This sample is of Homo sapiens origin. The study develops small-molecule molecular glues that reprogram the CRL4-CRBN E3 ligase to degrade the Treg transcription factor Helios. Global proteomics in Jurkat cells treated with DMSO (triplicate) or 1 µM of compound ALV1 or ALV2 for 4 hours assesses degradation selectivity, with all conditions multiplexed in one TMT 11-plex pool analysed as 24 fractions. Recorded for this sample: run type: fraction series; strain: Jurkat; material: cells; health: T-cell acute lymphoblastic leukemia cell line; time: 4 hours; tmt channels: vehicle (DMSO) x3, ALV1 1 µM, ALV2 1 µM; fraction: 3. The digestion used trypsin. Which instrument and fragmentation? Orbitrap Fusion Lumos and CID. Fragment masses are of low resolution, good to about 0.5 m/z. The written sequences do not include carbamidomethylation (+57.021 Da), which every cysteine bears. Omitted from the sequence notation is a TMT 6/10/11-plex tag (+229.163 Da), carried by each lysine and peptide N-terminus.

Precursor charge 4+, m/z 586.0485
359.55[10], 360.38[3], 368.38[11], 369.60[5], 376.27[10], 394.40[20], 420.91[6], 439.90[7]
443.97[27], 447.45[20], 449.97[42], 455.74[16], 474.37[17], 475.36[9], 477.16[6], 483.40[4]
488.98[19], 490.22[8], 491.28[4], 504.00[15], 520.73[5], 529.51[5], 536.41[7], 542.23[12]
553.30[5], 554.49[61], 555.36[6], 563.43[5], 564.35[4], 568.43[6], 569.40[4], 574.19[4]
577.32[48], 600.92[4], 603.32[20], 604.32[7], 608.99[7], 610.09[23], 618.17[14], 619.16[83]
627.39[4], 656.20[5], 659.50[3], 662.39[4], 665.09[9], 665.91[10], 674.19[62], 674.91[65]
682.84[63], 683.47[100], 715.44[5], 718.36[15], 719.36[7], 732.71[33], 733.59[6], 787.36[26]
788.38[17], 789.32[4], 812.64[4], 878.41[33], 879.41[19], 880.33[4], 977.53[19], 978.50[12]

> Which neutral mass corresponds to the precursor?
A neutral mass of 2340.165 Da follows from (m/z − 1.00728) × 4.

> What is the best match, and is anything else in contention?
1) MLEDCVQETIHEHNK 99%

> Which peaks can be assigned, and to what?
376.27 y1, 447.45 y5++, 455.74 y9+++, 474.37 b2, 504.00 y6++, 542.23 y11+++, 553.30 b7++, 554.49 y7++, 603.32 b3, 604.32 b3 isotope, 619.16 y8++, 627.39 y3, 682.84 y9++, 718.36 b4, 719.36 b4 isotope, 732.71 y10++, 812.64 y11++, 878.41 b5, 879.41 b5 isotope, 977.53 b6, 978.50 b6 isotope

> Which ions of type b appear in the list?
b2, b3, b4, b5, b6 and b7.

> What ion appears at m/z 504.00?
You are looking at y6++ at m/z 504.00, which corresponds to the last 6 residues (IHEHNK), charge 2+.